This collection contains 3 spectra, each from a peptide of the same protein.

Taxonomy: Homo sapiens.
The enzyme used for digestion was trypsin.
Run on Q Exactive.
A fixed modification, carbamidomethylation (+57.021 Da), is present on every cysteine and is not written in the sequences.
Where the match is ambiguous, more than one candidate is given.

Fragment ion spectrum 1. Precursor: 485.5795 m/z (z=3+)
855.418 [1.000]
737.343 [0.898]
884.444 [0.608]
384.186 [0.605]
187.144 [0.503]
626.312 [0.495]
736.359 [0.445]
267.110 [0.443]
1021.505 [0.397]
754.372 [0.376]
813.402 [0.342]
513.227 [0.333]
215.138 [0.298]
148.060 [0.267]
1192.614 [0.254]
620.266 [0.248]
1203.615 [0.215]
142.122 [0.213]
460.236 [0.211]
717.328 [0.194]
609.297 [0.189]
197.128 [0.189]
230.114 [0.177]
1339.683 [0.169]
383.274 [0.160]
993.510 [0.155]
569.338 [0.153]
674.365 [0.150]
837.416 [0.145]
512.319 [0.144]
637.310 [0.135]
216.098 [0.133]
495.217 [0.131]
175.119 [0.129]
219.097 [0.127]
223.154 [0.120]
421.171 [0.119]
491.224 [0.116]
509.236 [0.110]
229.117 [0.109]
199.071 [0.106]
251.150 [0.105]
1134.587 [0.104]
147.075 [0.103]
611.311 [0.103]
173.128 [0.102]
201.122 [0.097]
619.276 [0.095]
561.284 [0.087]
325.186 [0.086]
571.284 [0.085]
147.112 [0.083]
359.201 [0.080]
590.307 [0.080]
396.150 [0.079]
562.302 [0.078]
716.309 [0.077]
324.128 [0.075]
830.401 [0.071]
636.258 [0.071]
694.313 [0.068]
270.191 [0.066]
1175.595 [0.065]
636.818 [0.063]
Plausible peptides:
* RLLEGEDAHLSSQ, probability 0.99
Fragment assignments: 147.075 = y1, 216.098 = y2-H2O, 270.191 = b2, 383.274 = b3, 512.319 = b4, 569.338 = b5, 571.284 = y5, 611.311 = b11++, 813.402 = b7, 884.444 = b8, 993.510 = a9, 1021.505 = b9, 1134.587 = b10, 1203.615 = b11-H2O

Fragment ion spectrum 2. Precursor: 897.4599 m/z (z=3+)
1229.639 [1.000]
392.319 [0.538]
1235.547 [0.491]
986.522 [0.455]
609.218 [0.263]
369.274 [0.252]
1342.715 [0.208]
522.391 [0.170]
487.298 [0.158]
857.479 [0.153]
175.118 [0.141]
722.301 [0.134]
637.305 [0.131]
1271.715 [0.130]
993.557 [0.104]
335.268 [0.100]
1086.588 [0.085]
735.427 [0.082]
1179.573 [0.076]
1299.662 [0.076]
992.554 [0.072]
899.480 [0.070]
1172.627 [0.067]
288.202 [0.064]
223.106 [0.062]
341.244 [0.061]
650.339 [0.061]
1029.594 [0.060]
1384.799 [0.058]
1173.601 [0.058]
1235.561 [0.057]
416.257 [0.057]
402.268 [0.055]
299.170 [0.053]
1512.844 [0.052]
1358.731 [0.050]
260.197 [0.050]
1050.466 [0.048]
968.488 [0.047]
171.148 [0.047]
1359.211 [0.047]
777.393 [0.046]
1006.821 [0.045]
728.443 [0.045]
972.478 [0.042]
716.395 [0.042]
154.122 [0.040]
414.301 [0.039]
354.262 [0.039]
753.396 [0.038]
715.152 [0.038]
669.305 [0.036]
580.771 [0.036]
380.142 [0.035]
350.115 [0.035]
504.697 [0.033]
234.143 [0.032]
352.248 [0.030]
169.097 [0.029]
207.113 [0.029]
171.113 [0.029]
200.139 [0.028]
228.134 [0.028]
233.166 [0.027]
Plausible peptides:
* (+26)-YCMQLSQIQGLIGSVEEQLAQLR, probability 0.90
Fragment assignments: 171.113 = int GL, 175.118 = y1, 288.202 = y2, 299.170 = int IQG, 350.115 = b2, 416.257 = y3, 487.298 = y4, 609.218 = b4, 722.301 = b5, 728.443 = y6, 857.479 = y7, 986.522 = y8, 1050.466 = b8, 1172.627 = y10, 1229.639 = y11, 1235.561 = b10, 1342.715 = y12, 1512.844 = y14

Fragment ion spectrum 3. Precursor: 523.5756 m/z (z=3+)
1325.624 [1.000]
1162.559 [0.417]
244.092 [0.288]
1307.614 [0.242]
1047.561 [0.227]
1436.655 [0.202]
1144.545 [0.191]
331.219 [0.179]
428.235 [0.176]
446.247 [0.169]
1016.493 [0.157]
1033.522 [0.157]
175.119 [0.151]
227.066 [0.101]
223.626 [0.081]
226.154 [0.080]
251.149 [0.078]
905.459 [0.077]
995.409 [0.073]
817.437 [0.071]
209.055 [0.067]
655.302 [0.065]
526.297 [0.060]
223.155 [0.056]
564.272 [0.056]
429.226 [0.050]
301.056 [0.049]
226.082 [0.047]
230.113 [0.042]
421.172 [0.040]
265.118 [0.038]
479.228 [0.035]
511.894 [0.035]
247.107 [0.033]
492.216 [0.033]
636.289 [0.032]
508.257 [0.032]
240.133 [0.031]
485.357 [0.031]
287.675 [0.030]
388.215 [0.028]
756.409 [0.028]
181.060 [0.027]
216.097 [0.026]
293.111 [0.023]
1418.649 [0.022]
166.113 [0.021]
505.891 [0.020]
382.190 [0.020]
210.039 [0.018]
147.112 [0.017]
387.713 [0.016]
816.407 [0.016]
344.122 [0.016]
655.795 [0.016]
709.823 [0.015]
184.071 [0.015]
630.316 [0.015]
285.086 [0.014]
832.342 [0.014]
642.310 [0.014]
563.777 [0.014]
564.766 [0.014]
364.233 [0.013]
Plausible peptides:
* DQYEQMAEKN(deam)RR, probability 0.99
Fragment assignments: 166.113 = y2++, 175.119 = y1, 216.097 = a2, 223.626 = y3++, 226.082 = b2-H2O, 227.066 = b2-NH3, 244.092 = b2, 265.118 = int YE-CO, 287.675 = y4++, 293.111 = int YE, 331.219 = y2, 387.713 = y6++, 421.172 = int QYE, 428.235 = y3-H2O, 446.247 = y3, 508.257 = y8-H2O++, 756.409 = y6-H2O, 905.459 = y7, 1016.493 = y8-NH3, 1033.522 = y8, 1144.545 = y9-H2O, 1162.559 = y9, 1307.614 = y10-H2O, 1325.624 = y10, 1436.655 = y11-NH3

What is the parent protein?
Keratin, type I cytoskeletal 16 (KRT16, P08779).

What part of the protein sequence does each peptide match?
DQYEQMAEKNRR (291-302), YCMQLSQIQGLIGSVEEQLAQLR (368-390), RLLEGEDAHLSSQ (419-431).

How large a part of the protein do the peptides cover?
Together they cover 48 out of 473 residues (10%).